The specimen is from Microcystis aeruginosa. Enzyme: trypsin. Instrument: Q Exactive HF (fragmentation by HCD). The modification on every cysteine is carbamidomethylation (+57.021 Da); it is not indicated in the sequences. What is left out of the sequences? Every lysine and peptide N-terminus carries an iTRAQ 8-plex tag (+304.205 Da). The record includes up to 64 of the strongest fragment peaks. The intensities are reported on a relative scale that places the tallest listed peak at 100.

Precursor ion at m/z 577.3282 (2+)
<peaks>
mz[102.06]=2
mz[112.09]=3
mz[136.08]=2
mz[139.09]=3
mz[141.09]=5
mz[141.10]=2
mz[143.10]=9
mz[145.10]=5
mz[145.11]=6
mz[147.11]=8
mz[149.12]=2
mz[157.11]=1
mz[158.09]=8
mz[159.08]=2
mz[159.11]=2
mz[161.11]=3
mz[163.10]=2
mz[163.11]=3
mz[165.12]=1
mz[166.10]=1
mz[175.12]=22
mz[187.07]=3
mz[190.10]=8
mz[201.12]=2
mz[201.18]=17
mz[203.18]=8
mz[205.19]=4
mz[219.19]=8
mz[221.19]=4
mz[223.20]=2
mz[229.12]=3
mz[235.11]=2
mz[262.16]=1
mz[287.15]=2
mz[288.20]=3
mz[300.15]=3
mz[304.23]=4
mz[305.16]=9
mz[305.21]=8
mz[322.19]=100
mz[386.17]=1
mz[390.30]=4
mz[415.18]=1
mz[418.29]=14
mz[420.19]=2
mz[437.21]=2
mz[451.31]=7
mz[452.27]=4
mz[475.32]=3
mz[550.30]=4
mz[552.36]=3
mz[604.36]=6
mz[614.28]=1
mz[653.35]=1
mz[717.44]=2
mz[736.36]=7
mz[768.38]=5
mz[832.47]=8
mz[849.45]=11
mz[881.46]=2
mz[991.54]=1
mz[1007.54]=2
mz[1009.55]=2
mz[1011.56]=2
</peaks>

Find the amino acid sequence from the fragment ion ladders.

From precursor m/z 577.3282 and charge 2+, the neutral mass comes to 1152.642 Da.

For the y series, read from the C-terminus and start from water plus a proton (19.018):
y1 175.12: +156.10 = R
y2 322.19: +147.07 = F
y3 437.21: +115.02 = D
y4 550.30: +113.09 = L/I
y ion 736.36: +186.06 = a gap (could be W, or A + D, or E + G, in either order)
Subtract the last y ion from the whole peptide (MH+): 417.29 = L/I with the terminal +304.21

b series, read from the N-terminus, beginning at a proton (1.007):
b1 418.29: +417.28 = L/I with the terminal +304.21
b2 475.32: +57.03 = G
b3 604.36: +129.04 = E
b4 717.44: +113.08 = L/I
b5 832.47: +115.03 = D
Between the last b ion and the whole peptide (MH+ - H2O): 303.17 = a gap (could be F + R, in either order)

With a calculated mass of 1152.645 Da, IGELDFR is the matched peptide. Caveat: nothing in these steps tells L from I.

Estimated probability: 0.98
What each peak is: 102.06 (E immonium), 112.09 (R-NH3 immonium), 157.11 (y1-H2O), 158.09 (y1-NH3), 159.08 (internal GE-CO), 175.12 (y1), 187.07 (internal GE), 201.12 (internal LD-CO), 229.12 (internal LD), 300.15 (internal GEL), 305.16 (y2-NH3), 305.21 (cleaved tag), 322.19 (y2), 390.30 (a1), 415.18 (internal GELD), 418.29 (b1), 420.19 (y3-NH3), 437.21 (y3), 475.32 (b2), 550.30 (y4), 604.36 (b3), 717.44 (b4), 736.36 (y6), 832.47 (b5)